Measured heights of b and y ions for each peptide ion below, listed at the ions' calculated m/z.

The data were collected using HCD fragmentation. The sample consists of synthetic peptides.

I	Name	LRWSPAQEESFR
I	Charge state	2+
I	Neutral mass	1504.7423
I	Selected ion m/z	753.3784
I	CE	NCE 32
         Peak m/z RelativeIntensity               Ion
-----------------------------------------------------
          175.119             0.764                y1
          270.192             0.569                b2
          322.187             0.139                y2
          409.219             0.611                y3
          420.230             0.028              b7++
          456.272             0.097                b3
          482.230             0.222              y8++
          484.751             0.097              b8++
          525.746             0.083              y9++
          538.262             0.458                y4
          543.304             0.278                b4
          549.272             0.042              b9++
          592.788             0.042             b10++
          618.786             0.042             y10++
          667.305             0.153                y5
          696.836             0.208             y11++
          711.394             0.208                b6
          795.363             0.111                y6
          839.452             0.306                b7
          866.400             0.125                y7
          963.453             0.986                y8
          968.495             0.389                b8
         1050.485             0.556                y9
         1097.537             0.431                b9
         1184.569             0.153               b10
         1236.564             1.000               y10
         1331.638             0.167               b11

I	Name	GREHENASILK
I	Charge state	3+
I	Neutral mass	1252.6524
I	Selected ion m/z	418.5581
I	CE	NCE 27
         Peak m/z RelativeIntensity               Ion
-----------------------------------------------------
          147.113             0.989                y1
          214.130             0.034                b2
          240.619             0.455              b4++
          260.197             0.466                y2
          305.141             0.602              b5++
          343.172             0.034                b3
          362.162             0.489              b6++
          373.281             0.091                y3
          397.681             0.386              b7++
          441.197             1.000              b8++
          460.313             0.284                y4
          480.231             0.841                b4
          497.739             0.193              b9++
          531.350             0.364                y5
          554.281             0.114             b10++
          609.274             0.125                b5
          645.393             0.239                y6
          774.436             0.023                y7
          881.386             0.216                b8
          994.470             0.182                b9

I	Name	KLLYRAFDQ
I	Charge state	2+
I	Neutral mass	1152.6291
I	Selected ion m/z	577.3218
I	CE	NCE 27
         Peak m/z RelativeIntensity               Ion
-----------------------------------------------------
          147.076             0.118                y1
          242.186             0.183                b2
          262.103             0.043                y2
          355.270             0.097                b3
          409.172             0.011                y3
          446.774             0.065              b7++
          504.287             0.559              b8++
          518.334             0.032                b4
          636.310             0.086                y5
          674.435             0.043                b5
          745.472             0.032                b6
          799.373             0.344                y6
          892.540             0.043                b7
          912.457             1.000                y7
         1007.567             0.075                b8
         1025.542             0.624                y8

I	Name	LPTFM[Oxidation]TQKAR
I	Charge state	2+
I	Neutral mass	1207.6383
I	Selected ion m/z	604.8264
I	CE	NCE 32
         Peak m/z RelativeIntensity               Ion
-----------------------------------------------------
          175.119             0.190                y1
          211.144             0.100                b2
          246.156             0.040                y2
          312.192             0.050                b3
          374.251             0.040                y3
          375.700             0.020              y6++
          449.234             0.130              y7++
          459.260             0.020                b4
          499.758             0.100              y8++
          502.310             0.050                y4
          548.284             1.000              y9++
          603.357             0.160                y5
          750.393             0.140                y6
          897.461             0.180                y7
          998.509             0.240                y8
         1034.534             0.020                b9
         1095.562             0.090                y9

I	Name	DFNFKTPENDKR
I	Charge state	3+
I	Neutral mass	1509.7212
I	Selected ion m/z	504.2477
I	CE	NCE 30
         Peak m/z RelativeIntensity               Ion
-----------------------------------------------------
          152.111             0.020              y2++
          175.119             0.140                y1
          263.103             0.310                b2
          266.646             0.040              y4++
          303.214             0.490                y2
          379.693             0.380              y6++
          418.241             0.030                y3
          430.217             0.340              y7++
          494.265             0.040              y8++
          532.284             0.170                y4
          567.799             0.100              y9++
          624.820             0.960             y10++
          652.309             0.030                b5
          661.326             0.090                y5
          698.354             0.060             y11++
          758.379             1.000                y6
          859.427             0.510                y7

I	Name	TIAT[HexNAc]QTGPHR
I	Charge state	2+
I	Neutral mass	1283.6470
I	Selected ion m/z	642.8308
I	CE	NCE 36
         Peak m/z RelativeIntensity               Ion
-----------------------------------------------------
          175.119             0.610                y1
          215.139             1.000                b2
          286.176             0.320                b3
          409.231             0.260                y3
          466.252             0.470                y4
          567.300             0.650                y5
          695.358             0.480                y6
          973.484             0.460                b8
         1070.522             0.090                y8

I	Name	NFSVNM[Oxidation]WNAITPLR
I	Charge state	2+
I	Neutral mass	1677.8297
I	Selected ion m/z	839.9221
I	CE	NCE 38
         Peak m/z RelativeIntensity               Ion
-----------------------------------------------------
          175.119             0.533                y1
          262.119             0.783                b2
          288.203             0.022                y2
          349.151             0.196                b3
          385.256             1.000                y3
          486.303             0.837                y4
          599.388             0.348                y5
          670.425             0.457                y6
          709.297             0.022                b6
          784.468             0.707                y7
          970.547             0.739                y8
         1117.582             0.054                y9
         1231.625             0.109               y10
         1330.694             0.022               y11
         1417.726             0.011               y12

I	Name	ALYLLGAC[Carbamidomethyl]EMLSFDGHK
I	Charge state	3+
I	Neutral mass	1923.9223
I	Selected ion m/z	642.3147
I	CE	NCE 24
         Peak m/z RelativeIntensity               Ion
-----------------------------------------------------
          147.113             0.020                y1
          185.128             0.220                b2
          341.193             0.030                y3
          348.192             0.300                b3
          456.220             0.010                y4
          461.276             0.220                b4
          574.360             0.100                b5
          603.289             0.030                y5
          612.263             0.070             y10++
          631.381             0.010                b6
          647.781             0.080             y11++
          676.292             1.000             y12++
          690.321             0.110                y6
          732.834             0.980             y13++
          789.376             0.610             y14++
          803.405             0.070                y7
          870.908             0.930             y15++
          927.450             0.020             y16++
          934.445             0.050                y8
         1063.488             0.030                y9
         1223.518             0.030               y10
         1351.577             0.020               y12

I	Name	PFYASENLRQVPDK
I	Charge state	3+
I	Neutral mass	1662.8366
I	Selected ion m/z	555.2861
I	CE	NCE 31
         Peak m/z RelativeIntensity               Ion
-----------------------------------------------------
          147.113             0.140                y1
          245.128             0.340                b2
          262.140             0.060                y2
          359.193             0.530                y3
          408.192             0.080                b3
          458.261             0.020                y4
          479.229             0.020                b4
          485.277             0.030              y8++
          539.769             0.020              b9++
          549.799             0.020              y9++
          586.320             0.010                y5
          593.315             0.190             y10++
          603.799             0.080             b10++
          628.833             0.360             y11++
          653.333             0.030             b11++
          701.859             0.050             b12++
          710.365             1.000             y12++
          742.421             0.030                y6
          759.373             0.010             b13++
          783.899             0.520             y13++
          855.505             0.020                y7
          969.548             0.040                y8
         1098.590             0.020                y9
         1185.622             0.070               y10
         1256.659             0.060               y11

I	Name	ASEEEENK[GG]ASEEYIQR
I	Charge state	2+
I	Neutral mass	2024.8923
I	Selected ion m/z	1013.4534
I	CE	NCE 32
         Peak m/z RelativeIntensity               Ion
-----------------------------------------------------
          159.076             0.040                b2
          175.119             0.180                y1
          288.119             0.070                b3
          303.178             0.250                y2
          416.262             0.200                y3
          417.162             0.110                b4
          546.204             0.060                b5
          579.325             0.230                y4
          675.247             0.040                b6
          676.334             0.030             y10++
          708.367             0.220                y5
          837.410             0.200                y6
          924.442             0.820                y7
          934.419             0.030             y14++
          995.479             1.000                y8
         1031.428             0.070                b8
         1237.617             0.280                y9
         1351.660             0.300               y10
         1480.703             0.160               y11
         1609.745             0.050               y12
         1738.788             0.020               y13